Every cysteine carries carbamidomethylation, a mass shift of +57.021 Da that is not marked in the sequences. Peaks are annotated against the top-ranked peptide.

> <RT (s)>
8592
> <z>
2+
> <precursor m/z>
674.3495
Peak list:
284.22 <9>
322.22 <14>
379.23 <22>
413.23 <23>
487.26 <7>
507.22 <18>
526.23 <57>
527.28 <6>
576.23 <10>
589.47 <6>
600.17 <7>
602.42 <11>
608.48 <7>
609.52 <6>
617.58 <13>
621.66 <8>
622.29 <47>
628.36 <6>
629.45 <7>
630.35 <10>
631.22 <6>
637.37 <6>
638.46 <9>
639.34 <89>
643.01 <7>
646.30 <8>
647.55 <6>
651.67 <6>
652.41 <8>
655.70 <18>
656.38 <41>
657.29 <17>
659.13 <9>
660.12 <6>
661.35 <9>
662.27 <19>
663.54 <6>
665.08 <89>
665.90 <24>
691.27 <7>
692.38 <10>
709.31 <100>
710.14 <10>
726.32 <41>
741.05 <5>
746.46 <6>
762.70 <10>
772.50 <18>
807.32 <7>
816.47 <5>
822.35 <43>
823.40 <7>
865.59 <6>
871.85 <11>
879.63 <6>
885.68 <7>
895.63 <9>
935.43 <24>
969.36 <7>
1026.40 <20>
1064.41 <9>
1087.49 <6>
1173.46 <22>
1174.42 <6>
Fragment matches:
284.22  b3
322.22  y2
379.23  y3
413.23  b4
507.22  y4
526.23  b5
527.28  b5 13C
589.47  y10^2
622.29  y5
639.34  b6
665.08  parent-18^2
691.27  y6-18
709.31  y6
710.14  y6 13C
726.32  b7
822.35  y7
935.43  y8
969.36  b9
1026.40  b10
1064.41  y9
1173.46  b11
1174.42  b11 13C
Putative IDs:
- (ac)-AGLELLSDQGFR (high)
Molecular formula: C59H94N16O20
Monoisotopic mass: 1346.6830 Da
Precursor error: +1.1 ppm
Share of listed intensity explained: 62%
Backbone bonds with an ion: 10 of 11
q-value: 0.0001
Protein: Exosome complex component RRP41 (A0A8W8MUL2)
Location: 2-13
Species: Magallana gigas
Precursor neutral mass: 1346.684 Da

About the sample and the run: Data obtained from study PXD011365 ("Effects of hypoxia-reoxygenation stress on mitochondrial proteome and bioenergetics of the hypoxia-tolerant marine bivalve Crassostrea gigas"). The material is from Magallana gigas. Experimental condition: material: gill mitochondria; extract: phosphoprotein-enriched mitochondrial proteins. The digestion used trypsin. Fragmented using CID. Expect fragment mass errors of up to 0.5 m/z.